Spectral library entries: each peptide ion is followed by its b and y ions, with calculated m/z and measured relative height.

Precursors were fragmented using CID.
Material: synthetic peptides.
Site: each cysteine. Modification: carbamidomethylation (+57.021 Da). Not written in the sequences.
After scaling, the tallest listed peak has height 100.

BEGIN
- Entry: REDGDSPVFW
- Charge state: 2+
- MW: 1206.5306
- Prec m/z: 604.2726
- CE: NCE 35
205.097|28% <y1>
352.166|73% <y2>
379.159|1% <b7 2+>
428.693|3% <b8 2+>
502.228|31% <b9 2+>
548.287|20% <y4>
573.226|7% <b5>
635.319|4% <y5>
660.258|18% <b6>
856.380|100% <b8>
1003.448|78% <b9>
END

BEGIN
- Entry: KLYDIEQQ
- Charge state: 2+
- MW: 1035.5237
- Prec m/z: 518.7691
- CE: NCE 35
147.076|4% <y1>
242.186|8% <b2>
260.642|1% <b4 2+>
275.135|19% <y2>
381.705|3% <b6 2+>
404.178|38% <y3>
405.250|33% <b3>
445.735|8% <b7 2+>
632.289|19% <y5>
633.361|100% <b5>
762.403|50% <b6>
795.352|10% <y6>
890.462|64% <b7>
END

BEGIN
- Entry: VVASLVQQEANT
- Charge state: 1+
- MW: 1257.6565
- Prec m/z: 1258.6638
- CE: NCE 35
357.213|3% <b4>
470.297|28% <b5>
562.247|8% <y5>
569.366|31% <b6>
690.305|100% <y6>
697.424|89% <b7>
789.374|36% <y7>
825.483|11% <b8>
902.458|14% <y8>
954.525|3% <b9>
989.490|31% <y9>
1025.563|6% <b10>
1060.527|67% <y10>
END

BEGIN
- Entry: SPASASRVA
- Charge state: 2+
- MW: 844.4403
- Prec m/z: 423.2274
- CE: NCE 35
185.092|13% <b2>
189.123|3% <y2>
256.129|18% <b3>
329.169|11% <b7 2+>
331.185|70% <y7 2+>
343.161|11% <b4>
345.224|22% <y3>
378.704|100% <b8 2+>
379.711|15% <y8 2+>
414.198|79% <b5>
432.257|22% <y4>
501.230|3% <b6>
503.294|22% <y5>
590.326|29% <y6>
657.331|8% <b7>
661.363|23% <y7>
756.400|9% <b8>
END

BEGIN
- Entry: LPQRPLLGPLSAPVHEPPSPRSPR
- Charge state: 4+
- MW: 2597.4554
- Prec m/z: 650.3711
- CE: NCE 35
387.204|6% <y10 3+>
438.277|3% <b8 2+>
447.251|27% <y8 2+>
452.577|15% <y12 3+>
476.257|5% <y13 3+>
486.803|6% <b9 2+>
495.304|2% <b4>
505.267|3% <y14 3+>
511.773|4% <y9 2+>
543.345|7% <b10 2+>
569.330|2% <b16 3+>
575.313|9% <y16 3+>
580.302|13% <y10 2+>
586.861|7% <b11 2+>
592.357|2% <b5>
594.320|8% <y17 3+>
612.358|1% <y5>
622.380|36% <b12 2+>
629.836|6% <y11 2+>
632.015|4% <y18 3+>
634.032|2% <b18 3+>
669.709|3% <y19 3+>
670.906|2% <b13 2+>
678.363|100% <y12 2+>
702.060|2% <y20 3+>
705.441|4% <b6>
713.881|14% <y13 2+>
720.440|2% <b14 2+>
747.427|1% <b21 3+>
754.094|3% <y21 3+>
757.397|26% <y14 2+>
788.970|3% <b15 2+>
796.442|7% <y7>
813.939|6% <y15 2+>
818.525|6% <b7>
829.131|14% <y23 3+>
853.491|20% <b16 2+>
862.466|6% <y16 2+>
875.546|8% <b8>
890.976|4% <y17 2+>
893.495|5% <y8>
902.017|1% <b17 2+>
1085.683|1% <b10>
1243.752|4% <b12>
END

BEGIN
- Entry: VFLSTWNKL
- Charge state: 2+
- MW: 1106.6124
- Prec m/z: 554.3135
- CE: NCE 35
247.144|60% <b2>
260.197|6% <y2>
360.228|25% <b3>
374.240|9% <y3>
431.245|8% <y7 2+>
447.260|10% <b4>
488.766|49% <b8 2+>
504.779|7% <y8 2+>
560.319|8% <y4>
661.367|17% <y5>
734.387|6% <b6>
748.399|68% <y6>
848.430|9% <b7>
861.483|100% <y7>
976.525|18% <b8>
1008.551|4% <y8>
END

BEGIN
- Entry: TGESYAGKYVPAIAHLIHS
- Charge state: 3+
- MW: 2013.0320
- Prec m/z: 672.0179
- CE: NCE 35
243.109|5% <y2>
288.119|5% <b3>
303.672|5% <y5 2+>
356.193|5% <y3>
395.732|10% <y7 2+>
469.277|10% <y4>
479.219|10% <b9 2+>
479.777|75% <y9 2+>
528.753|10% <b10 2+>
577.280|10% <b11 2+>
606.336|35% <y5>
609.251|10% <b6>
610.843|15% <y11 2+>
612.798|20% <b12 2+>
677.373|10% <y6>
703.401|20% <y13 2+>
704.859|10% <b14 2+>
738.920|30% <y14 2+>
773.388|25% <b15 2+>
790.457|20% <y7>
794.368|15% <b8>
820.451|25% <y15 2+>
829.930|40% <b16 2+>
861.494|20% <y8>
863.967|25% <y16 2+>
886.473|90% <b17 2+>
928.489|10% <y17 2+>
955.002|10% <b18 2+>
956.999|10% <y18 2+>
957.431|45% <b9>
958.547|100% <y9>
1056.500|85% <b10>
1057.615|40% <y10>
1224.589|10% <b12>
END

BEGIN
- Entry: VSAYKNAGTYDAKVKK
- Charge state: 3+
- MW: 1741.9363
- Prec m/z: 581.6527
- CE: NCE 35
187.108|4% <b2>
258.145|3% <b3>
275.208|2% <y2>
287.208|6% <y5 2+>
332.177|1% <b6 2+>
344.721|3% <y6 2+>
367.695|2% <b7 2+>
374.276|5% <y3>
396.206|1% <b8 2+>
421.208|4% <b4>
426.253|8% <y7 2+>
446.730|4% <b9 2+>
476.777|4% <y8 2+>
502.371|9% <y4>
505.287|8% <y9 2+>
528.261|5% <b10 2+>
540.806|8% <y10 2+>
573.408|26% <y5>
585.775|1% <b11 2+>
597.828|10% <y11 2+>
621.293|6% <b12 2+>
661.875|23% <y12 2+>
663.346|8% <b6>
685.341|11% <b13 2+>
688.435|17% <y6>
734.383|36% <b7>
743.407|37% <y13 2+>
778.925|71% <y14 2+>
791.405|7% <b8>
798.923|100% <b15 2+>
822.441|55% <y15 2+>
851.499|8% <y7>
892.452|9% <b9>
952.546|3% <y8>
1009.568|3% <y9>
1055.516|2% <b10>
1080.605|1% <y10>
1170.543|5% <b11>
1194.648|2% <y11>
1241.580|1% <b12>
END

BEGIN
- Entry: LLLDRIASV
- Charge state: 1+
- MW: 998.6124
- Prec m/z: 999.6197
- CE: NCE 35
340.259|3% <b3>
455.286|4% <b4>
545.341|100% <y5>
611.388|43% <b5>
660.367|5% <y6>
724.472|7% <b6>
773.452|4% <y7>
795.509|14% <b7>
882.541|24% <b8>
886.536|4% <y8>
END

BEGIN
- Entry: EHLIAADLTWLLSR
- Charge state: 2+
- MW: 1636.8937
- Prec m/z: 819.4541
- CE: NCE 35
262.151|4% <y2>
267.109|9% <b2>
375.235|8% <y3>
380.193|32% <b3>
488.319|12% <y4>
493.277|16% <b4>
564.314|23% <b5>
573.319|2% <y10 2+>
575.798|4% <b10 2+>
629.861|2% <y11 2+>
635.351|15% <b6>
674.398|24% <y5>
686.403|3% <y12 2+>
688.882|2% <b12 2+>
732.398|13% <b13 2+>
750.378|9% <b7>
754.933|10% <y13 2+>
775.446|25% <y6>
863.462|10% <b8>
888.530|19% <y7>
964.510|10% <b9>
1003.557|36% <y8>
1074.594|62% <y9>
1145.631|100% <y10>
1150.589|5% <b10>
1258.715|46% <y11>
1263.673|7% <b11>
1371.799|27% <y12>
1376.757|7% <b12>
1463.789|4% <b13>
END

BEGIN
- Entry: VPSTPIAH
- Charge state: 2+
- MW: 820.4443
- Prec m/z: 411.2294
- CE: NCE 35
156.077|18% <y1>
197.128|11% <b2>
219.129|1% <y4 2+>
227.114|2% <y2>
284.160|1% <b3>
340.198|2% <y3>
361.695|100% <y7 2+>
385.208|4% <b4>
437.251|11% <y4>
538.298|9% <y5>
625.330|21% <y6>
666.382|11% <b7>
722.383|5% <y7>
END